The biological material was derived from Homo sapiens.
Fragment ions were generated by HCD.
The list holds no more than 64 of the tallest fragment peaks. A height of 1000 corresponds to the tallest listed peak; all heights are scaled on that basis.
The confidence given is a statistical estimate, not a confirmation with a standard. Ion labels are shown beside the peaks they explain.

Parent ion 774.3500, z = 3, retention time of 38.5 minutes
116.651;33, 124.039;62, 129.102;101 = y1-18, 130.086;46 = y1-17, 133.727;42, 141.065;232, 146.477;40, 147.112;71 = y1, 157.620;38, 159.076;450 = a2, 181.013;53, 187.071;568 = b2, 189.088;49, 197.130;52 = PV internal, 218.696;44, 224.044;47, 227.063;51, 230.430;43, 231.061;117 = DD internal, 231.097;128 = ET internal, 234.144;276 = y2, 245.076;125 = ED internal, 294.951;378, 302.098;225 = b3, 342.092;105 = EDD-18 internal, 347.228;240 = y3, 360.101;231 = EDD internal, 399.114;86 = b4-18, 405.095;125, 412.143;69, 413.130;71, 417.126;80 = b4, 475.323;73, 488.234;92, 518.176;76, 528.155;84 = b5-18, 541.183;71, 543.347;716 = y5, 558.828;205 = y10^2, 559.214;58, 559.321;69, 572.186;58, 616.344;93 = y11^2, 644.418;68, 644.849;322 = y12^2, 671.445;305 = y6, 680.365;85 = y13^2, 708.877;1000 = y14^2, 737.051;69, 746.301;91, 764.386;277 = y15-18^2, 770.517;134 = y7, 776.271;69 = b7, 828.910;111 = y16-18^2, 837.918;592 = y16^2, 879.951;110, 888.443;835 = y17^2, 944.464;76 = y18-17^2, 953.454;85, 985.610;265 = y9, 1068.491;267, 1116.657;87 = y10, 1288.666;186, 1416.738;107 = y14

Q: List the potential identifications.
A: {"GEDDETEEGAGDMSQVKPVLSK": "almost certain, 99%"}

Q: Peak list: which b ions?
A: b2, b3, b4 and b7.

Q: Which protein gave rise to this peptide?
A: C-Jun-amino-terminal kinase-interacting protein 3 (MAPK8IP3, Q9UPT6), residues 1299 to 1320.

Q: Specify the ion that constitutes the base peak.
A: m/z 708.877, ion y14^2, the last 14 residues (GAGDMSQVKPVLSK), charge 2+.